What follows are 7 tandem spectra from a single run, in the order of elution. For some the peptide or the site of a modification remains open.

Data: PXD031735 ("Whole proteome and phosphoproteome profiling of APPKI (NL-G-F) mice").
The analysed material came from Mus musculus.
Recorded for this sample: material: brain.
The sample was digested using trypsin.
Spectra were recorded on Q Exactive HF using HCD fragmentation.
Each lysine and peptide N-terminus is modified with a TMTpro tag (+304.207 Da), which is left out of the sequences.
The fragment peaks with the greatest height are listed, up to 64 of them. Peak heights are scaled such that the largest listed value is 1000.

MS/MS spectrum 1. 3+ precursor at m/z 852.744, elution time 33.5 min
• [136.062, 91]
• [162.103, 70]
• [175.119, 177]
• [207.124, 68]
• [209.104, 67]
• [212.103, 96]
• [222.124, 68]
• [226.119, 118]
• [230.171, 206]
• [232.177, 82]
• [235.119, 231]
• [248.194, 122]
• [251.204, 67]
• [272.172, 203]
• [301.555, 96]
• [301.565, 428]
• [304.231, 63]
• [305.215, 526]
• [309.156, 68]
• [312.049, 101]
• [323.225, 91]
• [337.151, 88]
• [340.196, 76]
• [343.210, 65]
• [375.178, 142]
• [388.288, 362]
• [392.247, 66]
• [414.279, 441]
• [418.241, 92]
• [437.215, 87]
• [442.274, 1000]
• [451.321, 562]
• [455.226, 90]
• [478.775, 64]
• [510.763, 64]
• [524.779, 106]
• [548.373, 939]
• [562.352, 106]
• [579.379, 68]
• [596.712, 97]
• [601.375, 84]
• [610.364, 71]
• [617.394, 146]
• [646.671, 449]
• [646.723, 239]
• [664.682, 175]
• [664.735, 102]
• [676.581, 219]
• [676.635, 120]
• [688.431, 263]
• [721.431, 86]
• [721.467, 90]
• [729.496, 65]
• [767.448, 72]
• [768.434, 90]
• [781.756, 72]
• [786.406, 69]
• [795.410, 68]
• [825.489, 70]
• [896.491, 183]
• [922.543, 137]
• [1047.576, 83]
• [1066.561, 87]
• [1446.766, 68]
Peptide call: HPASAQSTPSST[+79.9663]PHAS[+79.9663]PK [40%]; else HPASAQST[+79.9663]PSSTPHAS[+79.9663]PK [25%]; else HPASAQS[+79.9663]TPSSTPHAS[+79.9663]PK [10%]; else HPASAQSTPSS[+79.9663]TPHAS[+79.9663]PK [10%]
The peaks do not settle the modification site.
Ions assigned (best match):
• [136.062, 91] <none>
• [162.103, 70] <none>
• [175.119, 177] <none>
• [207.124, 68] <none>
• [209.104, 67] <none>
• [212.103, 96] <none>
• [222.124, 68] <none>
• [226.119, 118] <none>
• [230.171, 206] <none>
• [232.177, 82] <none>
• [235.119, 231] <none>
• [248.194, 122] <none>
• [251.204, 67] <none>
• [272.172, 203] <none>
• [301.555, 96] <none>
• [301.565, 428] <none>
• [304.231, 63] <none>
• [305.215, 526] <whole tag>
• [309.156, 68] <none>
• [312.049, 101] <none>
• [323.225, 91] <none>
• [337.151, 88] <none>
• [340.196, 76] <b4-H2O^2+>
• [343.210, 65] <none>
• [375.178, 142] <none>
• [388.288, 362] <none>
• [392.247, 66] <none>
• [414.279, 441] <a1>
• [418.241, 92] <none>
• [437.215, 87] <none>
• [442.274, 1000] <b1>
• [451.321, 562] <y1>
• [455.226, 90] <int. PASAQ>
• [478.775, 64] <none>
• [510.763, 64] <y6^2+>
• [524.779, 106] <none>
• [548.373, 939] <y2>
• [562.352, 106] <none>
• [579.379, 68] <none>
• [596.712, 97] <none>
• [601.375, 84] <none>
• [610.364, 71] <b3>
• [617.394, 146] <y3-H3PO4>
• [646.671, 449] <none>
• [646.723, 239] <none>
• [664.682, 175] <none>
• [664.735, 102] <none>
• [676.581, 219] <none>
• [676.635, 120] <none>
• [688.431, 263] <y4-H3PO4>
• [721.431, 86] <none>
• [721.467, 90] <none>
• [729.496, 65] <none>
• [767.448, 72] <none>
• [768.434, 90] <b5>
• [781.756, 72] <none>
• [786.406, 69] <y4>
• [795.410, 68] <none>
• [825.489, 70] <y5-H3PO4>
• [896.491, 183] <b6>
• [922.543, 137] <y6-H3PO4>
• [1047.576, 83] <none>
• [1066.561, 87] <b8-H2O>
• [1446.766, 68] <none>

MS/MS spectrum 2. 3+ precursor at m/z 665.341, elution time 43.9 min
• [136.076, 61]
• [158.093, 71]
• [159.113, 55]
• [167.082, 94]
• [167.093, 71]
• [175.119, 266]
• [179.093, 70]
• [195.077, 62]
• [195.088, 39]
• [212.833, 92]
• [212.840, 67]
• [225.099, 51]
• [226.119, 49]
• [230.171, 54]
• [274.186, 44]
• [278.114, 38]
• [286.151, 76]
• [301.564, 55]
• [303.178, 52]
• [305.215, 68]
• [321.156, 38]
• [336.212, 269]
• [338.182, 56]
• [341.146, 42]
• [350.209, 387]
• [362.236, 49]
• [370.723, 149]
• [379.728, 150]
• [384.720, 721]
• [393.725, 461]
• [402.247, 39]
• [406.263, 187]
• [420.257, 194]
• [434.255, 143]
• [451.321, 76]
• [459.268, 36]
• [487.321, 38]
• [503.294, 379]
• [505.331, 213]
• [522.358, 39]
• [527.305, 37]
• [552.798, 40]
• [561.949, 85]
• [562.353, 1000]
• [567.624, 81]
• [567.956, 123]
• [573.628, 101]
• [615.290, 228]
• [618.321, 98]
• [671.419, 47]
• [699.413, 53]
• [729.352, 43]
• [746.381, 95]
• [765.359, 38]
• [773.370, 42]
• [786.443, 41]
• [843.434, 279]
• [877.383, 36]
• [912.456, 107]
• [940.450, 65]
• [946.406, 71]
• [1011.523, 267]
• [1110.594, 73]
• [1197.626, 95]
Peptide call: TVGHSVVS[+79.9663]PQDTVQR [99%]
Chemical formula: C75[13C]7H138N23[15N]2O30P
Share of listed intensity explained: 68%
Ions assigned:
• [136.076, 61] <none>
• [158.093, 71] <y1-NH3>
• [159.113, 55] <none>
• [167.082, 94] <none>
• [167.093, 71] <int. GH-CO>
• [175.119, 266] <y1>
• [179.093, 70] <none>
• [195.077, 62] <none>
• [195.088, 39] <int. GH>
• [212.833, 92] <none>
• [212.840, 67] <none>
• [225.099, 51] <int. HS>
• [226.119, 49] <int. PQ>
• [230.171, 54] <none>
• [274.186, 44] <none>
• [278.114, 38] <none>
• [286.151, 76] <y2-NH3>
• [301.564, 55] <none>
• [303.178, 52] <y2>
• [305.215, 68] <whole tag>
• [321.156, 38] <none>
• [336.212, 269] <none>
• [338.182, 56] <none>
• [341.146, 42] <int. PQD>
• [350.209, 387] <b4^2+>
• [362.236, 49] <none>
• [370.723, 149] <none>
• [379.728, 150] <none>
• [384.720, 721] <b5-H2O^2+>
• [393.725, 461] <b5^2+>
• [402.247, 39] <y3>
• [406.263, 187] <b1>
• [420.257, 194] <none>
• [434.255, 143] <b6-H2O^2+>
• [451.321, 76] <none>
• [459.268, 36] <none>
• [487.321, 38] <b2-H2O>
• [503.294, 379] <y4>
• [505.331, 213] <b2>
• [522.358, 39] <none>
• [527.305, 37] <b8-H3PO4^2+>
• [552.798, 40] <none>
• [561.949, 85] <none>
• [562.353, 1000] <b3>
• [567.624, 81] <none>
• [567.956, 123] <none>
• [573.628, 101] <none>
• [615.290, 228] <none>
• [618.321, 98] <y5>
• [671.419, 47] <a4>
• [699.413, 53] <b4>
• [729.352, 43] <y6-NH3>
• [746.381, 95] <y6>
• [765.359, 38] <none>
• [773.370, 42] <none>
• [786.443, 41] <b5>
• [843.434, 279] <y7>
• [877.383, 36] <none>
• [912.456, 107] <y8-H3PO4>
• [940.450, 65] <none>
• [946.406, 71] <none>
• [1011.523, 267] <y9-H3PO4>
• [1110.594, 73] <y10-H3PO4>
• [1197.626, 95] <y11-H3PO4>

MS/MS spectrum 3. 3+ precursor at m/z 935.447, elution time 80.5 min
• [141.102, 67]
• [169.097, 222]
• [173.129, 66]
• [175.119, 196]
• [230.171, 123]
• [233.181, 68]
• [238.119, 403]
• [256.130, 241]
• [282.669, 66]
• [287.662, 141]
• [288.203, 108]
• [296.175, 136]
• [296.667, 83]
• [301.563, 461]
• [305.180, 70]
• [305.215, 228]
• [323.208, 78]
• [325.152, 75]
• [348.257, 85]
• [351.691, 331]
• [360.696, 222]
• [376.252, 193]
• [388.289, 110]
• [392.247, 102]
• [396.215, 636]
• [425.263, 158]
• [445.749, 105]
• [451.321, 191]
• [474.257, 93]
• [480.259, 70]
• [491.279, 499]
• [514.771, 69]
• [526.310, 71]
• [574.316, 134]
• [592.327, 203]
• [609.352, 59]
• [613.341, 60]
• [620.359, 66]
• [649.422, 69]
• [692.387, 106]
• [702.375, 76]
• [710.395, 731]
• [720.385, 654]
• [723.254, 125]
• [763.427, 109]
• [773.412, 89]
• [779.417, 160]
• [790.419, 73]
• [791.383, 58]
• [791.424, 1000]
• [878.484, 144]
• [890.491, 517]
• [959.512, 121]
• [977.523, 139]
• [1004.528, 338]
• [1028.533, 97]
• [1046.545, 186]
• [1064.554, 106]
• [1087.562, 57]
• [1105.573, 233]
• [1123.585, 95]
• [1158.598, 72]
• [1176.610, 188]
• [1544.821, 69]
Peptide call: ADTQAVSSPAS[+79.9663]LATGSVS[+79.9663]PSTHLR [75%]; else ADTQAVSS[+79.9663]PASLATGSVS[+79.9663]PSTHLR [10%]; else ADTQAVSSPASLATGS[+79.9663]VS[+79.9663]PSTHLR [10%]
The peaks do not settle the modification site.
Ions assigned (best match):
• [141.102, 67] <int. PA-CO>
• [169.097, 222] <int. PA>
• [173.129, 66] <none>
• [175.119, 196] <y1>
• [230.171, 123] <none>
• [233.181, 68] <none>
• [238.119, 403] <int. SPA-H2O>
• [256.130, 241] <int. SPA>
• [282.669, 66] <none>
• [287.662, 141] <none>
• [288.203, 108] <y2>
• [296.175, 136] <none>
• [296.667, 83] <none>
• [301.563, 461] <none>
• [305.180, 70] <none>
• [305.215, 228] <whole tag>
• [323.208, 78] <none>
• [325.152, 75] <none>
• [348.257, 85] <a1>
• [351.691, 331] <none>
• [360.696, 222] <none>
• [376.252, 193] <b1>
• [388.289, 110] <none>
• [392.247, 102] <none>
• [396.215, 636] <none>
• [425.263, 158] <y3>
• [445.749, 105] <none>
• [451.321, 191] <none>
• [474.257, 93] <none>
• [480.259, 70] <none>
• [491.279, 499] <b2>
• [514.771, 69] <none>
• [526.310, 71] <y4>
• [574.316, 134] <b3-H2O>
• [592.327, 203] <b3>
• [609.352, 59] <none>
• [613.341, 60] <y5>
• [620.359, 66] <none>
• [649.422, 69] <none>
• [692.387, 106] <y6-H2O>
• [702.375, 76] <b4-H2O>
• [710.395, 731] <y6>
• [720.385, 654] <b4>
• [723.254, 125] <none>
• [763.427, 109] <a5>
• [773.412, 89] <b5-H2O>
• [779.417, 160] <y7-H3PO4>
• [790.419, 73] <none>
• [791.383, 58] <none>
• [791.424, 1000] <b5>
• [878.484, 144] <y8-H3PO4>
• [890.491, 517] <b6>
• [959.512, 121] <b7-H2O>
• [977.523, 139] <b7>
• [1004.528, 338] <none>
• [1028.533, 97] <none>
• [1046.545, 186] <b8-H2O>
• [1064.554, 106] <b8>
• [1087.562, 57] <none>
• [1105.573, 233] <none>
• [1123.585, 95] <y11-H3PO4>
• [1158.598, 72] <none>
• [1176.610, 188] <none>
• [1544.821, 69] <none>

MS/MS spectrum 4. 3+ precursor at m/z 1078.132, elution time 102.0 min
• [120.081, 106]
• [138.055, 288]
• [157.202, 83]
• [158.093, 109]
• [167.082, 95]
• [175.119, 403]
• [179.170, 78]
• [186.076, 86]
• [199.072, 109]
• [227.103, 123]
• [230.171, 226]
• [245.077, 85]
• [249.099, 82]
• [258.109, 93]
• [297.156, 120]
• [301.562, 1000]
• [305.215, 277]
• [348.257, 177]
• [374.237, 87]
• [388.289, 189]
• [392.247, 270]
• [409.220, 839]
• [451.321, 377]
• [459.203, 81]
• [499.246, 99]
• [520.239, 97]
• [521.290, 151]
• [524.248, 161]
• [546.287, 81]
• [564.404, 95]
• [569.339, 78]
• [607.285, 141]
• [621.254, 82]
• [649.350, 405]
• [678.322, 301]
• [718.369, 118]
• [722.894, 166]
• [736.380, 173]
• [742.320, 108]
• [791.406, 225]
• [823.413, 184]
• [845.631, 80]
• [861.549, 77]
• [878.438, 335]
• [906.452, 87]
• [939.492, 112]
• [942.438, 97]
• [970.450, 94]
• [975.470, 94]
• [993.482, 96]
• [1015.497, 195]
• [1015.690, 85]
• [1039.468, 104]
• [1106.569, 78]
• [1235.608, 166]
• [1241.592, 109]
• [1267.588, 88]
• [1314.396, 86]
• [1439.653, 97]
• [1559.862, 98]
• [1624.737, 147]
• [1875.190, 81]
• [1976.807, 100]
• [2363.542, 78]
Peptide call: SEQSSM[+15.9949]S[+79.9663]IEFGQESPEHSLAM[+15.9949]DFSR [95%]
Chemical formula: C125[13C]7H204N33[15N]2O53PS2
Share of listed intensity explained: 47%
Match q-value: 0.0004
Ions assigned:
• [120.081, 106] <F immonium>
• [138.055, 288] <none>
• [157.202, 83] <none>
• [158.093, 109] <y1-NH3>
• [167.082, 95] <none>
• [175.119, 403] <y1>
• [179.170, 78] <none>
• [186.076, 86] <none>
• [199.072, 109] <none>
• [227.103, 123] <none>
• [230.171, 226] <none>
• [245.077, 85] <none>
• [249.099, 82] <none>
• [258.109, 93] <none>
• [297.156, 120] <none>
• [301.562, 1000] <none>
• [305.215, 277] <whole tag>
• [348.257, 177] <none>
• [374.237, 87] <none>
• [388.289, 189] <none>
• [392.247, 270] <b1>
• [409.220, 839] <y3>
• [451.321, 377] <none>
• [459.203, 81] <none>
• [499.246, 99] <none>
• [520.239, 97] <none>
• [521.290, 151] <b2>
• [524.248, 161] <y4>
• [546.287, 81] <none>
• [564.404, 95] <none>
• [569.339, 78] <none>
• [607.285, 141] <y5-CH4SO>
• [621.254, 82] <none>
• [649.350, 405] <b3>
• [678.322, 301] <y6-CH4SO>
• [718.369, 118] <b4-H2O>
• [722.894, 166] <none>
• [736.380, 173] <b4>
• [742.320, 108] <y6>
• [791.406, 225] <y7-CH4SO>
• [823.413, 184] <b5>
• [845.631, 80] <none>
• [861.549, 77] <none>
• [878.438, 335] <y8-CH4SO>
• [906.452, 87] <b6-CH4SO>
• [939.492, 112] <none>
• [942.438, 97] <y8>
• [970.450, 94] <b6>
• [975.470, 94] <none>
• [993.482, 96] <none>
• [1015.497, 195] <y9-CH4SO>
• [1015.690, 85] <none>
• [1039.468, 104] <b7-H3PO4>
• [1106.569, 78] <none>
• [1235.608, 166] <none>
• [1241.592, 109] <y11-CH4SO>
• [1267.588, 88] <none>
• [1314.396, 86] <none>
• [1439.653, 97] <none>
• [1559.862, 98] <none>
• [1624.737, 147] <none>
• [1875.190, 81] <none>
• [1976.807, 100] <none>
• [2363.542, 78] <none>

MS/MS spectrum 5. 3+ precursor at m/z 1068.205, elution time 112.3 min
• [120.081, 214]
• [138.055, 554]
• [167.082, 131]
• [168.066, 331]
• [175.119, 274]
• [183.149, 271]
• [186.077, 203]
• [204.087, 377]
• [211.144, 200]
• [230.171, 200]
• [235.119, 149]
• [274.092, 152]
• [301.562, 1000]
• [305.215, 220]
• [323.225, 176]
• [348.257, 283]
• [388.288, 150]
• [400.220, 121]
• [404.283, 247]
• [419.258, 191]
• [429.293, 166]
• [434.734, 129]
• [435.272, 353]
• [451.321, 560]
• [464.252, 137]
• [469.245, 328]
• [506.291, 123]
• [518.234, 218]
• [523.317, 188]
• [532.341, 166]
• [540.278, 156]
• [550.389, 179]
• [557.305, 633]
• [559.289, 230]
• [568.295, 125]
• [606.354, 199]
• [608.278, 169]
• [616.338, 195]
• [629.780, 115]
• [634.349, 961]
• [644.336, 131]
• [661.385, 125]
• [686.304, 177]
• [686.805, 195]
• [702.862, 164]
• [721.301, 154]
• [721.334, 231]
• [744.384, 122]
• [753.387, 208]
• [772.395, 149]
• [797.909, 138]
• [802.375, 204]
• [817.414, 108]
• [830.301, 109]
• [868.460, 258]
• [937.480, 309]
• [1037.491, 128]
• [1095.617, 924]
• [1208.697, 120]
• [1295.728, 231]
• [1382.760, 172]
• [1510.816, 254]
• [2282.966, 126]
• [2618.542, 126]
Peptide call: NSQPHS[+79.9663]PTSSLTAGASSLPLLQSPPSTR [99%]
Chemical formula: C127[13C]7H222N37[15N]2O49P
Share of listed intensity explained: 48%
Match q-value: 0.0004
Ions assigned:
• [120.081, 214] <none>
• [138.055, 554] <none>
• [167.082, 131] <none>
• [168.066, 331] <none>
• [175.119, 274] <y1>
• [183.149, 271] <int. LP-CO>
• [186.077, 203] <none>
• [204.087, 377] <none>
• [211.144, 200] <int. LP>
• [230.171, 200] <none>
• [235.119, 149] <int. PH>
• [274.092, 152] <none>
• [301.562, 1000] <none>
• [305.215, 220] <whole tag>
• [323.225, 176] <none>
• [348.257, 283] <none>
• [388.288, 150] <none>
• [400.220, 121] <none>
• [404.283, 247] <none>
• [419.258, 191] <b1>
• [429.293, 166] <none>
• [434.734, 129] <b5^2+>
• [435.272, 353] <none>
• [451.321, 560] <none>
• [464.252, 137] <none>
• [469.245, 328] <b6-H3PO4^2+>
• [506.291, 123] <b2>
• [518.234, 218] <b6^2+>
• [523.317, 188] <none>
• [532.341, 166] <none>
• [540.278, 156] <y5-NH3>
• [550.389, 179] <none>
• [557.305, 633] <y5>
• [559.289, 230] <none>
• [568.295, 125] <b8-H3PO4^2+>
• [606.354, 199] <a3>
• [608.278, 169] <b8-H2O^2+>
• [616.338, 195] <b3-H2O>
• [629.780, 115] <none>
• [634.349, 961] <b3>
• [644.336, 131] <y6>
• [661.385, 125] <none>
• [686.304, 177] <none>
• [686.805, 195] <none>
• [702.862, 164] <none>
• [721.301, 154] <none>
• [721.334, 231] <none>
• [744.384, 122] <none>
• [753.387, 208] <none>
• [772.395, 149] <y7>
• [797.909, 138] <b13-H3PO4^2+>
• [802.375, 204] <b12-H2O^2+>
• [817.414, 108] <none>
• [830.301, 109] <none>
• [868.460, 258] <b5>
• [937.480, 309] <b6-H3PO4>
• [1037.491, 128] <none>
• [1095.617, 924] <y10>
• [1208.697, 120] <y11>
• [1295.728, 231] <y12>
• [1382.760, 172] <y13>
• [1510.816, 254] <y15>
• [2282.966, 126] <none>
• [2618.542, 126] <none>

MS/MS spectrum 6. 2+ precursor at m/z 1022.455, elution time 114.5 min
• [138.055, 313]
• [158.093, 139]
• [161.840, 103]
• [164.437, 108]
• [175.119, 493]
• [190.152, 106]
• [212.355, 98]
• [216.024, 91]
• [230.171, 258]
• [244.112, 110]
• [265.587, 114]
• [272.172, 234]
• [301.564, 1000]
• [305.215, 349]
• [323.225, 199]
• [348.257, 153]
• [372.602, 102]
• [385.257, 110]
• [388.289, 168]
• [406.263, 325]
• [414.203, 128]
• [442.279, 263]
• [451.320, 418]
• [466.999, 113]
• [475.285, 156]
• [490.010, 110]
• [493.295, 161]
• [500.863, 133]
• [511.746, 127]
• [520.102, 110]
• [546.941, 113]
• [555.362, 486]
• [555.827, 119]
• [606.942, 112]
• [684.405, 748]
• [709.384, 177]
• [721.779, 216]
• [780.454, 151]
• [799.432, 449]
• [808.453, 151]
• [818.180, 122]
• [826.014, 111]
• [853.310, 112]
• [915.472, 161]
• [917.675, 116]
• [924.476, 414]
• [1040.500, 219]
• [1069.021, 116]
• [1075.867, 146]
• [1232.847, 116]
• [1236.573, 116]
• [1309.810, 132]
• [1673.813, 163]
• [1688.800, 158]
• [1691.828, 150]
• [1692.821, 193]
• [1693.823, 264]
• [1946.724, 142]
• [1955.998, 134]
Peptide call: TSFS[+79.9663]VGS[+79.9663]DDELGPIR [95%]
Chemical formula: C75[13C]7H133N19[15N]2O35P2
Share of listed intensity explained: 35%
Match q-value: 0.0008
Ions assigned:
• [138.055, 313] <none>
• [158.093, 139] <y1-NH3>
• [161.840, 103] <none>
• [164.437, 108] <none>
• [175.119, 493] <y1>
• [190.152, 106] <none>
• [212.355, 98] <none>
• [216.024, 91] <none>
• [230.171, 258] <none>
• [244.112, 110] <none>
• [265.587, 114] <none>
• [272.172, 234] <none>
• [301.564, 1000] <none>
• [305.215, 349] <whole tag>
• [323.225, 199] <none>
• [348.257, 153] <none>
• [372.602, 102] <none>
• [385.257, 110] <y3>
• [388.289, 168] <none>
• [406.263, 325] <b1>
• [414.203, 128] <none>
• [442.279, 263] <y4>
• [451.320, 418] <none>
• [466.999, 113] <none>
• [475.285, 156] <b2-H2O>
• [490.010, 110] <none>
• [493.295, 161] <b2>
• [500.863, 133] <none>
• [511.746, 127] <none>
• [520.102, 110] <none>
• [546.941, 113] <none>
• [555.362, 486] <y5>
• [555.827, 119] <none>
• [606.942, 112] <none>
• [684.405, 748] <y6>
• [709.384, 177] <b4-H3PO4>
• [721.779, 216] <none>
• [780.454, 151] <none>
• [799.432, 449] <y7>
• [808.453, 151] <b5-H3PO4>
• [818.180, 122] <none>
• [826.014, 111] <none>
• [853.310, 112] <none>
• [915.472, 161] <none>
• [917.675, 116] <none>
• [924.476, 414] <none>
• [1040.500, 219] <y10-H3PO4>
• [1069.021, 116] <none>
• [1075.867, 146] <none>
• [1232.847, 116] <none>
• [1236.573, 116] <none>
• [1309.810, 132] <none>
• [1673.813, 163] <none>
• [1688.800, 158] <none>
• [1691.828, 150] <none>
• [1692.821, 193] <none>
• [1693.823, 264] <none>
• [1946.724, 142] <none>
• [1955.998, 134] <none>

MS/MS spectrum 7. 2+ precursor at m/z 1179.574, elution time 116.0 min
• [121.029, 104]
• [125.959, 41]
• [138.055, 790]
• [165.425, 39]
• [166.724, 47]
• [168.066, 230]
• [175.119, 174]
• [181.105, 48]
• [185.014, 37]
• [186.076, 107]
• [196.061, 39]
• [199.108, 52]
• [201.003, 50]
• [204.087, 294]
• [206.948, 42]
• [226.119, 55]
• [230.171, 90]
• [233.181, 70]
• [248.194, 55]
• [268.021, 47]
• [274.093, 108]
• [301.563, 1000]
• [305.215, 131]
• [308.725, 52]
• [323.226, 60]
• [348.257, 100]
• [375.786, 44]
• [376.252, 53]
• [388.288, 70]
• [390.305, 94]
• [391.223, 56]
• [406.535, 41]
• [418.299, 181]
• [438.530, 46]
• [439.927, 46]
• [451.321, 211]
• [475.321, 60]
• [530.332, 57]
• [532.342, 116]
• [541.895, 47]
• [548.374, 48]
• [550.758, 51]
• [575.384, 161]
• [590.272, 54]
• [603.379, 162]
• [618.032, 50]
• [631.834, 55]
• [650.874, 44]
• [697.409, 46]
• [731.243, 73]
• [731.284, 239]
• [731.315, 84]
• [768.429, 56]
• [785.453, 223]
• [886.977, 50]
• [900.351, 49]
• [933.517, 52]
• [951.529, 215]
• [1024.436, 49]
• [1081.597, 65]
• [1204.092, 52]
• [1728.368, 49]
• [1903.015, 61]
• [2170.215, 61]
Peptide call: LGGAPTGQGVS[+79.9663]PS[+79.9663]PSAILER [55%]; else LGGAPT[+79.9663]GQGVSPS[+79.9663]PSAILER [30%]
The peaks do not settle the modification site.
Ions assigned (best match):
• [121.029, 104] <none>
• [125.959, 41] <none>
• [138.055, 790] <none>
• [165.425, 39] <none>
• [166.724, 47] <none>
• [168.066, 230] <none>
• [175.119, 174] <y1>
• [181.105, 48] <none>
• [185.014, 37] <none>
• [186.076, 107] <none>
• [196.061, 39] <none>
• [199.108, 52] <none>
• [201.003, 50] <none>
• [204.087, 294] <none>
• [206.948, 42] <none>
• [226.119, 55] <none>
• [230.171, 90] <none>
• [233.181, 70] <none>
• [248.194, 55] <none>
• [268.021, 47] <none>
• [274.093, 108] <none>
• [301.563, 1000] <none>
• [305.215, 131] <whole tag>
• [308.725, 52] <none>
• [323.226, 60] <none>
• [348.257, 100] <none>
• [375.786, 44] <none>
• [376.252, 53] <none>
• [388.288, 70] <none>
• [390.305, 94] <a1>
• [391.223, 56] <none>
• [406.535, 41] <none>
• [418.299, 181] <b1>
• [438.530, 46] <none>
• [439.927, 46] <none>
• [451.321, 211] <none>
• [475.321, 60] <b2>
• [530.332, 57] <y4>
• [532.342, 116] <b3>
• [541.895, 47] <none>
• [548.374, 48] <none>
• [550.758, 51] <none>
• [575.384, 161] <a4>
• [590.272, 54] <none>
• [603.379, 162] <b4>
• [618.032, 50] <none>
• [631.834, 55] <none>
• [650.874, 44] <none>
• [697.409, 46] <none>
• [731.243, 73] <none>
• [731.284, 239] <none>
• [731.315, 84] <none>
• [768.429, 56] <y7-NH3>
• [785.453, 223] <y7>
• [886.977, 50] <none>
• [900.351, 49] <none>
• [933.517, 52] <none>
• [951.529, 215] <y9-H3PO4>
• [1024.436, 49] <none>
• [1081.597, 65] <none>
• [1204.092, 52] <none>
• [1728.368, 49] <none>
• [1903.015, 61] <none>
• [2170.215, 61] <none>